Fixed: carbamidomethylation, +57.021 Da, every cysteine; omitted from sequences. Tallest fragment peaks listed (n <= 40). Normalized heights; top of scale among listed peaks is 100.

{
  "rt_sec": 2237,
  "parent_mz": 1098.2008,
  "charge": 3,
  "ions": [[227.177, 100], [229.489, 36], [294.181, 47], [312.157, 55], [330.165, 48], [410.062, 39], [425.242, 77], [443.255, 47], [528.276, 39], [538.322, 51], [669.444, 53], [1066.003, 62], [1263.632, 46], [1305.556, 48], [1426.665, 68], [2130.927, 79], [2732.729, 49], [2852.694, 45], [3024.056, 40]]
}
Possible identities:
- ILIDTISYNEPEYSDIYNEQNLHAYFK: 0.60
- anything else: 0.40
Measured neutral mass: 3291.581 Da
Annotated peaks: 227.177 b2, 294.181 y2, 312.157 int(IDT-H2O), 330.165 int(IDT), 528.276 y4, 538.322 b5-H2O, 1066.003 y17(2+), 1263.632 y10, 1426.665 y11

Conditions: Proteins were cut into peptides with trypsin. The data were collected using HCD fragmentation.